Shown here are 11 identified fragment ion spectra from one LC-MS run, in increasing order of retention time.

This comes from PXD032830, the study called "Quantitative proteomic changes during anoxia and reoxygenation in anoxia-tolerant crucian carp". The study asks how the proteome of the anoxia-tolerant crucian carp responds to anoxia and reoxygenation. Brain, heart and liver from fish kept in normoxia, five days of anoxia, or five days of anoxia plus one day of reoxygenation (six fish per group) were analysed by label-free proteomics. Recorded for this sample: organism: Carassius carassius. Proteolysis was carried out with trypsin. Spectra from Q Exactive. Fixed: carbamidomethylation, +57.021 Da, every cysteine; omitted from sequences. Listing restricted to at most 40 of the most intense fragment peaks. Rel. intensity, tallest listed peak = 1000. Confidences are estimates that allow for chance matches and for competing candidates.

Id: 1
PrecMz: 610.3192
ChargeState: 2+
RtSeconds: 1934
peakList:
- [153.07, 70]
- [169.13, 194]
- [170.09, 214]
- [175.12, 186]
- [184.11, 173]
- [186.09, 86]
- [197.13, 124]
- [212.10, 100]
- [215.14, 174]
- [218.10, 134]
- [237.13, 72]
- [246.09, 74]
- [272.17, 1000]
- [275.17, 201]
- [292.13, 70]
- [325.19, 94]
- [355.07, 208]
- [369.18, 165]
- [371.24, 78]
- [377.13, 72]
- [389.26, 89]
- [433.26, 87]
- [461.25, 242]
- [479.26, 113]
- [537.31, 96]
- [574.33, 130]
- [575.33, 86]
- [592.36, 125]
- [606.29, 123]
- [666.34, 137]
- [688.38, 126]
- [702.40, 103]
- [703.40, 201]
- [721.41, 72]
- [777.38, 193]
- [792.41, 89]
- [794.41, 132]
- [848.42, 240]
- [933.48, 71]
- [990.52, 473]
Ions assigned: y5 = 537.31 | y6 = 666.34 | y7 = 794.41 | y9 = 990.52 | y7-NH3 = 777.38 | b2-H2O = 212.10
Suggested sequence: QTPVQESGFVK 90%

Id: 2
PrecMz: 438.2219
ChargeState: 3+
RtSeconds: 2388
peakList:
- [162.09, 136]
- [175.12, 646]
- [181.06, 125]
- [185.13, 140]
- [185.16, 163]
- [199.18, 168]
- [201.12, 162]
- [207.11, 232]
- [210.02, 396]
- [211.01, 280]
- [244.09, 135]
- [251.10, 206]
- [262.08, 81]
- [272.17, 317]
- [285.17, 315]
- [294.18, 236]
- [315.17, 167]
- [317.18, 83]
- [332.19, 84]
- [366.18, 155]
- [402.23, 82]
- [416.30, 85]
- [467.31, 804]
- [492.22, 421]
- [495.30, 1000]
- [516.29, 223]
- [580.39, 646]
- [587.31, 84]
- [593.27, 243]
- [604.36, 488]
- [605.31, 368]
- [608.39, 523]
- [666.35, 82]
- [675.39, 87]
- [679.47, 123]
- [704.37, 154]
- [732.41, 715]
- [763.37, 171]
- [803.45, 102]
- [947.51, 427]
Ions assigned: y1 = 175.12 | y3 = 416.30 | y5 = 604.36 | y6 = 675.39 | y7 = 732.41 | y8 = 803.45 | y8^2 = 402.23 | y10 = 947.51 | a2 = 207.11
Suggested sequence: FSMGSAGAGMIKR 99%

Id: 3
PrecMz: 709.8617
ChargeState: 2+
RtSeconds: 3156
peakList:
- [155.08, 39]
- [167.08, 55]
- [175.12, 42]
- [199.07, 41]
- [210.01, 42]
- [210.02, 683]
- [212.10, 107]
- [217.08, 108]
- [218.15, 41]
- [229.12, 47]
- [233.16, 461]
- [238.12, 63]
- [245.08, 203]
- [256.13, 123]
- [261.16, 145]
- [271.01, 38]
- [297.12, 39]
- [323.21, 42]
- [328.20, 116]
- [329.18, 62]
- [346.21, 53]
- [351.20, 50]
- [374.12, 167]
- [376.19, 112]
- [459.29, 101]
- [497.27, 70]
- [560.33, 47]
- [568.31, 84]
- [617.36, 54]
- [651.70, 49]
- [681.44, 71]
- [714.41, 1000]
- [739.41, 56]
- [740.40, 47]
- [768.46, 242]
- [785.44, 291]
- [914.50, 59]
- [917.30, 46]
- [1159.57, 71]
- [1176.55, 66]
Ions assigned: y2 = 218.15 | y3 = 346.21 | y4 = 459.29 | y6 = 617.36 | y7 = 714.41 | y8 = 785.44 | y9 = 914.50 | b2 = 261.16 | b3 = 376.19 | y3-H2O = 328.20 | y3-NH3 = 329.18 | a2 = 233.16 | int. PG = 155.08 | int. DE-CO = 217.08 | int. LD = 229.12 | int. PGT-H2O = 238.12 | int. DE = 245.08 | int. PGT = 256.13 | int. DEE = 374.12 | int. PGTIQ = 497.27 | int. PGTIQA = 568.31
Suggested sequence: FLDEEAPGTIQAK 99%

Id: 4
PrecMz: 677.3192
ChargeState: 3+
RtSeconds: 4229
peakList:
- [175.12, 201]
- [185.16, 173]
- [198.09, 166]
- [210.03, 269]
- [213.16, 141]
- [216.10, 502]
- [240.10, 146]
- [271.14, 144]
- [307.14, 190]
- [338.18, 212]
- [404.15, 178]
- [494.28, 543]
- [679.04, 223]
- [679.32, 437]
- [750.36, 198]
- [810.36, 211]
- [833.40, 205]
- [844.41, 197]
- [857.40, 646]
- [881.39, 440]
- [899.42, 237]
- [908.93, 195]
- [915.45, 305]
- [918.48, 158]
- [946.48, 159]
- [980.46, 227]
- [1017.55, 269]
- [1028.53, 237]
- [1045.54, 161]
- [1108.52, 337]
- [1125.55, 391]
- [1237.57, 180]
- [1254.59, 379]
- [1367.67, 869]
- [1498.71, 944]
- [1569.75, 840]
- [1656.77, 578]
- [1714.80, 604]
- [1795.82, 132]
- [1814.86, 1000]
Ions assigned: y1 = 175.12 | y2 = 338.18 | y3 = 494.28 | y9 = 1125.55 | y10 = 1254.59 | y11 = 1367.67 | y12 = 1498.71 | y13 = 1569.75 | y14 = 1656.77 | y15^2 = 857.40 | y16 = 1814.86 | b2 = 216.10 | y5-NH3 = 679.32 | y6-NH3 = 810.36 | y7-NH3 = 881.39 | y8-NH3 = 980.46 | y9-NH3 = 1108.52 | y10-NH3 = 1237.57 | y16-NH3^2 = 899.42 | b2-H2O = 198.09
Suggested sequence: TNTGSAMLEQVAMSDRYR 99%

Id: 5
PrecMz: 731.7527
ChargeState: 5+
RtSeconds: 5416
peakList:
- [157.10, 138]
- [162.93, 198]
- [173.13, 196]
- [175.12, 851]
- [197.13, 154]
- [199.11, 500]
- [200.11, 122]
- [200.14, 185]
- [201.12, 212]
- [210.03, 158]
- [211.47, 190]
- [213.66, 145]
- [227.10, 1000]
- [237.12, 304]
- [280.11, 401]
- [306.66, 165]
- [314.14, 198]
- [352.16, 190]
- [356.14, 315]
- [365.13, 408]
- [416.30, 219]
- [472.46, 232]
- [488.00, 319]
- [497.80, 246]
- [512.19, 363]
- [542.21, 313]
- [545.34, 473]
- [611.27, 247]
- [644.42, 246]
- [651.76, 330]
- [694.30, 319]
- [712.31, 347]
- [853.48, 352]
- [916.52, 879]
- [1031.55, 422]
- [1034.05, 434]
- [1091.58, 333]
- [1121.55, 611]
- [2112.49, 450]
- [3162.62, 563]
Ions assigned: y1 = 175.12 | y3 = 416.30 | y4 = 545.34 | y5 = 644.42 | y8 = 916.52 | y9 = 1031.55 | b3 = 365.13 | b4 = 512.19 | b5 = 611.27 | b6 = 712.31 | y3-NH3^2 = 200.14 | b6-H2O = 694.30 | a2 = 280.11 | int. SPE = 314.14 | int. PEE = 356.14 | int. PEEAD = 542.21
Suggested sequence: CFGFVTYSSPEEADSAMAARPHVLDGNTVELKR 90%

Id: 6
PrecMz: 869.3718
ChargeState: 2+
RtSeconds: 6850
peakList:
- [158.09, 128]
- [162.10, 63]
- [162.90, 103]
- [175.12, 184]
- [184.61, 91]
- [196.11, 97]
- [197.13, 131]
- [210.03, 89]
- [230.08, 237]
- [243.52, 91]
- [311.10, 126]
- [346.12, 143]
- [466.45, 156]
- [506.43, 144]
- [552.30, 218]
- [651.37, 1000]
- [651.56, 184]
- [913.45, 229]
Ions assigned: y1 = 175.12 | y4 = 552.30 | y5 = 651.37 | y7 = 913.45 | b3 = 346.12 | a2 = 158.09
Suggested sequence: NACGSGYDFDVFVMR 90%

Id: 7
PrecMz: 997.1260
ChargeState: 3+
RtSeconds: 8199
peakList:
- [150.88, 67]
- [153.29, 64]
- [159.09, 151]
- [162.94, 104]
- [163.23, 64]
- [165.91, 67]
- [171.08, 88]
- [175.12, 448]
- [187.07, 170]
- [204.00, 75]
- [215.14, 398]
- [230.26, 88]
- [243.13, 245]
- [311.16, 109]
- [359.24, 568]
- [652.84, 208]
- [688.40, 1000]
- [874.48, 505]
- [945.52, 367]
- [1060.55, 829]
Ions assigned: y1 = 175.12 | y3 = 359.24 | y6 = 688.40 | y7 = 874.48 | y8 = 945.52 | y9 = 1060.55 | b2 = 243.13 | a2 = 215.14 | int. AD = 187.07 | immonium W = 159.09
Suggested sequence: LEEACSLHQFQADADDVDAWTLDALR 90%

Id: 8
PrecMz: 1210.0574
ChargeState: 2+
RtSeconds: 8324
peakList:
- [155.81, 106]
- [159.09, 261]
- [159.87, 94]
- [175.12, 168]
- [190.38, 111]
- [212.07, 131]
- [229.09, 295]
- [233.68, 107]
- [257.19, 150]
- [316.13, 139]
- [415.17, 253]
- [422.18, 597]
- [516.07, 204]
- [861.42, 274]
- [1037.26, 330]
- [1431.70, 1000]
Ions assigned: y1 = 175.12 | y3 = 422.18 | y12 = 1431.70 | b2 = 229.09 | b3 = 415.17 | b2-NH3 = 212.07 | int. WE = 316.13 | immonium W = 159.09
Suggested sequence: NNWELSDEPETLDDILISCR 90%

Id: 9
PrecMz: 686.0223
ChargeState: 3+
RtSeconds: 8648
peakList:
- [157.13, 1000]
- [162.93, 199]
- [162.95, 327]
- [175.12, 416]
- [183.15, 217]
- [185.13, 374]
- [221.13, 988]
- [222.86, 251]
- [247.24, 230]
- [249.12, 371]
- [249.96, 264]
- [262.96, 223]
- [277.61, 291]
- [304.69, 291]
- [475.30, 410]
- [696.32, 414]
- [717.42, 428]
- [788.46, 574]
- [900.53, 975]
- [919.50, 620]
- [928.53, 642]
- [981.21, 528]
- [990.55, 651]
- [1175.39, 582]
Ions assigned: y1 = 175.12 | y4 = 475.30 | y6 = 717.42 | y7 = 788.46 | y8 = 919.50 | y9 = 990.55 | b2 = 185.13 | a2 = 157.13
Suggested sequence: AITFEQFTQAMAELATKR 90%

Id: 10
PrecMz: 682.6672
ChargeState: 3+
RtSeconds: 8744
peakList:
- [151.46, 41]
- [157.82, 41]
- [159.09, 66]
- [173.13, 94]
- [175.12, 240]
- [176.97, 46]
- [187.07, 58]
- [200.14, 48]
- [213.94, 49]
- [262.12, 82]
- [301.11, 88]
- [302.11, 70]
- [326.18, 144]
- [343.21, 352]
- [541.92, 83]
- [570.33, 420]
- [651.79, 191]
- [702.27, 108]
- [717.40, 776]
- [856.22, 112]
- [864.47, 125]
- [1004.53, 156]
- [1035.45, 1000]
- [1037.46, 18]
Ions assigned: y1 = 175.12 | y3 = 343.21 | y5 = 570.33 | y6 = 717.40 | y7 = 864.47 | b2 = 187.07 | b9 = 1035.45 | y3-NH3 = 326.18 | int. FN = 262.12
Suggested sequence: EGFREIMGDFFFNIPAR 90%

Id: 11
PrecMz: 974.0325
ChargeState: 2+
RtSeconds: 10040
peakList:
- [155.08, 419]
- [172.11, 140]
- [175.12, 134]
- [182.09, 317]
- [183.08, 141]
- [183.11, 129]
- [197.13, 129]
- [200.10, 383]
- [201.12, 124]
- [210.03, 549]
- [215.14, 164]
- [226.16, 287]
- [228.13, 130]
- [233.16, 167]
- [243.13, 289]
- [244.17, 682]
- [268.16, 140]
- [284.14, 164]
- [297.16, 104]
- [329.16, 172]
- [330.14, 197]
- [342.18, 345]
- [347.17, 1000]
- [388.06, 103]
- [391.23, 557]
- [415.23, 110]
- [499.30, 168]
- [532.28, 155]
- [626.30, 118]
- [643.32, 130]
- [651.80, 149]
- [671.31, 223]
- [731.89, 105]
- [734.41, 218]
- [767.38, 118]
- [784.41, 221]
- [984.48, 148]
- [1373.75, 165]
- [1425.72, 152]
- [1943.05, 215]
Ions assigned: y2 = 244.17 | y3 = 391.23 | y6 = 734.41 | b2 = 200.10 | b3 = 347.17 | y2-H2O = 226.16 | b2-H2O = 182.09 | b2-NH3 = 183.08 | b3-H2O = 329.16 | b3-NH3 = 330.14 | b6-NH3 = 671.31 | a2 = 172.11 | int. VT-H2O = 183.11 | int. VT = 201.12 | int. LE-CO = 215.14 | int. IN = 228.13 | int. LE = 243.13 | int. INN = 342.18
Suggested sequence: QAFINNILEAVTEIFPK 90%